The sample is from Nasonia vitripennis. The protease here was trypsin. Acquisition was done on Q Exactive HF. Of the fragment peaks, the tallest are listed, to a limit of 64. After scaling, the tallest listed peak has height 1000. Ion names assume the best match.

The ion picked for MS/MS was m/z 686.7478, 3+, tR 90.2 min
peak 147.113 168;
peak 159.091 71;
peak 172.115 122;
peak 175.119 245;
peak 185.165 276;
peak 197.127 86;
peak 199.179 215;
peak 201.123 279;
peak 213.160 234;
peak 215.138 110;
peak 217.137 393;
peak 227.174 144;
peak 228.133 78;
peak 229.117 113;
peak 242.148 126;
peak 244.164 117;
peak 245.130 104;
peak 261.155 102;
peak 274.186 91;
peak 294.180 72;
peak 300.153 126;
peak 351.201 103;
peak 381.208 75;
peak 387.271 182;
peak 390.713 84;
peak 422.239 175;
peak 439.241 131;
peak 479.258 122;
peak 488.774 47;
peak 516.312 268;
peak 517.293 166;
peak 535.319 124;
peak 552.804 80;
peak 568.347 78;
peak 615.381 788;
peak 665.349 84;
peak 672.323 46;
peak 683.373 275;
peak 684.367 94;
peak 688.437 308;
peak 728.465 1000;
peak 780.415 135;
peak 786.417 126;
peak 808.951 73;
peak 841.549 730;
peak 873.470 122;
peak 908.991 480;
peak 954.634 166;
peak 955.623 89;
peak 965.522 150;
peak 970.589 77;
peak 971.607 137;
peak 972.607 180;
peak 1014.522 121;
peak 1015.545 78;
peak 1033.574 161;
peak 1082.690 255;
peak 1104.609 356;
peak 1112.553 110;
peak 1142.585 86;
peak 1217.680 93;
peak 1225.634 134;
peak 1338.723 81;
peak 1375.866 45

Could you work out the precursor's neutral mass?
It comes to 2057.222 Da, via (m/z − 1.00728) × 3.

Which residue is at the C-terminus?
R (arginine).

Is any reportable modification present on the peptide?
Modifications to report: none.

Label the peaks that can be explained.
y1 +R (175.119), y2 +V (274.186), y3 +I (387.271), y4 +E (516.312), y5 +V (615.381), y6 +I (728.465), y7 +L (841.549), y8 +L (954.634), y10 +GA (1082.690), y13 +PPV (1375.866), y13++ (688.437), b2 +LV (213.160), b6 (568.347), b7 +D (683.373), b8 +P (780.415), b11 +PVG (1033.574), b12 +A (1104.609), b13 +L (1217.680), b11-H2O (1015.545), a2 (185.165), PV internal (197.127), LL-CO internal (199.179), VE-CO internal (201.123), LL internal (227.174), VGA internal (228.133), VE internal (229.117), GAL internal (242.148), PPV internal (294.180), PPVG internal (351.201), PPVGA internal (422.239)

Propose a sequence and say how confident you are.
LVVNAADPPVGALLIVEIVR
Reliability: firm

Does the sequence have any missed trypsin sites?
None present.